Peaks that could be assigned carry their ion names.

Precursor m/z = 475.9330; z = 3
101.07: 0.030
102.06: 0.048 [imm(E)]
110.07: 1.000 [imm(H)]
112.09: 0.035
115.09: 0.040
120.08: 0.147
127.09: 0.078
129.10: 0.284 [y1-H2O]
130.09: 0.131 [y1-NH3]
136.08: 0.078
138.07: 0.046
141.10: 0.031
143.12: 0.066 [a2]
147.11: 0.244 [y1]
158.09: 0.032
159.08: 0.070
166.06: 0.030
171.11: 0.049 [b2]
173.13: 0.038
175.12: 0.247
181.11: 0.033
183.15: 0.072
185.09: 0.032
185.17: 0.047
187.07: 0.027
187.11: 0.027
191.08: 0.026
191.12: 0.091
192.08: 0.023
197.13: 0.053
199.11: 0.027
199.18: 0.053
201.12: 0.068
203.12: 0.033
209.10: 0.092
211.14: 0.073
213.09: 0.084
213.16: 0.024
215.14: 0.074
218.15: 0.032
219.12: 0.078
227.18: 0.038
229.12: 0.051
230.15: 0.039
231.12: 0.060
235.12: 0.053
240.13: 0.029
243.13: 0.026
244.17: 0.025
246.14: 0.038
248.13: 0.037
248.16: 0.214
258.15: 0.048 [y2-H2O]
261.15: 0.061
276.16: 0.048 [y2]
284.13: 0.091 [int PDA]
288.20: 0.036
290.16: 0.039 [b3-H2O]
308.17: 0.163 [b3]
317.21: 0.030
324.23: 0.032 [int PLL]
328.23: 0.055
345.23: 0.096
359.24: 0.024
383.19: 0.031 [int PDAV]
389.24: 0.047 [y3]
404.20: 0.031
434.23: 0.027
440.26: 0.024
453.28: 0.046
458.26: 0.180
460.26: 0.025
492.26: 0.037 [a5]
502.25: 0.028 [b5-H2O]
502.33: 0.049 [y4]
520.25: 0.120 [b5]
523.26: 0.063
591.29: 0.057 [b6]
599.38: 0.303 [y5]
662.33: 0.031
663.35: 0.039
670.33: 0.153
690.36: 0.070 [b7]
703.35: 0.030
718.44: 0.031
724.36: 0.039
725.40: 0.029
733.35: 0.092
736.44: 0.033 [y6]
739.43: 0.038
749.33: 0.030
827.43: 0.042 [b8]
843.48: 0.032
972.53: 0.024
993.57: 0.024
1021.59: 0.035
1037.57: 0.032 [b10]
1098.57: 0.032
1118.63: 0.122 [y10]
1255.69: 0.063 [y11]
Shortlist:
1. VAHPDAVHPLLEK, probability 99%
Elemental formula: C65H104N18O18
Theoretical neutral mass: 1424.7776 Da
Matched intensity: 45%
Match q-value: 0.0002
Protein's organism: Streptomyces rimosus
Neutral mass: 1424.777 Da

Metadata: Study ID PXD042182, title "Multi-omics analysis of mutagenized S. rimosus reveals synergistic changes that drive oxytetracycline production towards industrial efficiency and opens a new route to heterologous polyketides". Taxon: Streptomyces rimosus subsp. rimosus. Recorded for this sample: material: cells. Digestion was done with trypsin. The data come from Q Exactive HF. Peaks come from MaxQuant's processed lists, in which most multiply charged fragments are given as 1+.